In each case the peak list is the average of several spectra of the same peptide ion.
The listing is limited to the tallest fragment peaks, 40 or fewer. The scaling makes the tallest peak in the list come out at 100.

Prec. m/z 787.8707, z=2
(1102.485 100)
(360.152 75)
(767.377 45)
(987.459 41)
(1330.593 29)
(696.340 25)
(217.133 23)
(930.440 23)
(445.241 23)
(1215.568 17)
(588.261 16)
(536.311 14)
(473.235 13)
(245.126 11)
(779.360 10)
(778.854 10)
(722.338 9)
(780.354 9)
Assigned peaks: {"536.311": "y4", "696.340": "y5 +C(+57.02)", "767.377": "y6 +A", "930.440": "y7 +Y", "987.459": "y8 +G", "1102.485": "y9 +N(+0.98)", "1215.568": "y10 +I", "1330.593": "y11 +D", "722.338": "y12^2 +I", "245.126": "b2 +MI", "360.152": "b3 +D", "473.235": "b4 +I", "588.261": "b5 +N(+0.98)", "217.133": "a2", "445.241": "a4", "778.854": "precursor-18^2", "779.360": "precursor-18^2 13C"}
Candidates, best first:
1. MIDIN(+0.98)GYAC(+57.02)FLTR, 99%
Mods: deamidation on N5 and carbamidomethylation on C9
Molecular formula: C69H107N17O21S2
Monoisotopic mass: 1573.7269 Da
Share of listed intensity explained: 98%
Stretches of unproven order: F10-R13

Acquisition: Species sampled: Zea mays. How were the ions fragmented? By CID.